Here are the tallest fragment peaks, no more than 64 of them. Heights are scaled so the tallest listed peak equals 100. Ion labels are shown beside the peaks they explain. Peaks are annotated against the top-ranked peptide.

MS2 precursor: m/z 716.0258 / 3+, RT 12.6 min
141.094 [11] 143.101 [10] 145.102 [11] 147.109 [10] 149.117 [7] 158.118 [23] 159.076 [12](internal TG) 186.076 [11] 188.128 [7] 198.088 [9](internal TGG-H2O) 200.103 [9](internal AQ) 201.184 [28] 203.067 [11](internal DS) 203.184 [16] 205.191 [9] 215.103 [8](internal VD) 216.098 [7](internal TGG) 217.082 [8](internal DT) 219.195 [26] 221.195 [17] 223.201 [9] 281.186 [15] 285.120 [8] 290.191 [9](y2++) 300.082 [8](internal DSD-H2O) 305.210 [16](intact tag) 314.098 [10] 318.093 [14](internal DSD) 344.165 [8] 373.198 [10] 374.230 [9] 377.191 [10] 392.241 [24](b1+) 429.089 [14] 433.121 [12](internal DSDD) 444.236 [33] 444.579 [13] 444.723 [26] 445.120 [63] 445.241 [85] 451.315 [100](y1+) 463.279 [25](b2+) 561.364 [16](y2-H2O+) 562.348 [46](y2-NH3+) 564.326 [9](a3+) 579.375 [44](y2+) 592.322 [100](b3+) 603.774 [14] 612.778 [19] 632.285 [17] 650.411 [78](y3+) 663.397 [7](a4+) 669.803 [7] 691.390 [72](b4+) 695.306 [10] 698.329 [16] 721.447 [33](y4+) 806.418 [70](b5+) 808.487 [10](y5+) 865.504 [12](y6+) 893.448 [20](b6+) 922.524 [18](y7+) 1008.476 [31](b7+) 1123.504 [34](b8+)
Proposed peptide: [iTRAQ8plex]-SAEVDSDDTGGSAAQK[iTRAQ8plex]
Assignment confidence: firm
PTMs: an iTRAQ 8-plex tag on the N-terminus and an iTRAQ 8-plex tag on K16
Calculated monoisotopic mass: 2145.0647 Da
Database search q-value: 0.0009
Precursor neutral mass: 2145.056 Da

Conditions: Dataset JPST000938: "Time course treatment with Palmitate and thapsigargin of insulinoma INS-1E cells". Species of origin: Rattus rattus. Experimental condition: material: INS-1E insulinoma cells; strain: INS-1E. Enzyme: trypsin. Fragmentation: HCD; instrument: LTQ Orbitrap Velos.